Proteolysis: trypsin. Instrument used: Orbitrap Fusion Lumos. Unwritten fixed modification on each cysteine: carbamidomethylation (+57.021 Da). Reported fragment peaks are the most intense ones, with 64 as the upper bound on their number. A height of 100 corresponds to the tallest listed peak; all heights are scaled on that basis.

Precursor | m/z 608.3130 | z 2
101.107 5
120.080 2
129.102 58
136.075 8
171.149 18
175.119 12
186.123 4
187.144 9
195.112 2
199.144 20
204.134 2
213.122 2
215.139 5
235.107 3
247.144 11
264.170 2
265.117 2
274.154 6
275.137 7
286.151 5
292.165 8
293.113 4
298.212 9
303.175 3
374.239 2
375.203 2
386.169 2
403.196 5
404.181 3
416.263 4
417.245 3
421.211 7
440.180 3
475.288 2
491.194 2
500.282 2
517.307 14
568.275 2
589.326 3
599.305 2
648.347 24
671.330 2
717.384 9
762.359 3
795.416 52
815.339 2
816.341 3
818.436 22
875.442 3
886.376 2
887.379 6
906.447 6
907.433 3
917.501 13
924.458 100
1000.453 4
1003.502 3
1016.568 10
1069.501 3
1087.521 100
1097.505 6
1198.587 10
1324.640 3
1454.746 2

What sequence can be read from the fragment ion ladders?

The neutral mass calculated from the precursor m/z 608.3130 and charge 2+ is 1214.611 Da.

y ions: C-terminus first, starting mass water plus a proton (19.018):
y1 175.119: +156.101 = R
y2 303.175: +128.056 = Q
y3 416.263: +113.088 = L/I
y4 517.307: +101.044 = T
y5 648.347: +131.040 = M
y6 795.416: +147.069 = F
y7 924.458: +129.042 = E
y8 1087.521: +163.063 = Y
Last y -> MH+ (whole peptide): 128.10 = K

With a proton (1.007) as the starting point, the b ladder from the N-terminus reads:
b2 292.165: +291.158 = perhaps K + Y (order unknown)
b3 421.211: +129.046 = E
b4 568.275: +147.064 = F

Peptide: KYEFMTIQR | calculated mass: 1214.612 Da. Telling L from I takes more than these masses.

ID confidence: 0.99
Explained peaks: 101.107 -> a1 | 120.080 -> imm(F) | 136.075 -> imm(Y) | 175.119 -> y1 | 187.144 -> int. TI-CO | 215.139 -> int. TI | 264.170 -> a2 | 265.117 -> int. YE-CO | 274.154 -> b2-H2O | 275.137 -> b2-NH3 | 286.151 -> y2-NH3 | 292.165 -> b2 | 293.113 -> int. YE | 303.175 -> y2 | 403.196 -> b3-H2O | 404.181 -> b3-NH3 | 416.263 -> y3 | 421.211 -> b3 | 440.180 -> int. YEF | 500.282 -> y4-NH3 | 517.307 -> y4 | 568.275 -> b4 | 599.305 -> p-H2O(2+) | 648.347 -> y5 | 795.416 -> y6 | 906.447 -> y7-H2O | 907.433 -> y7-NH3 | 924.458 -> y7 | 1069.501 -> y8-H2O | 1087.521 -> y8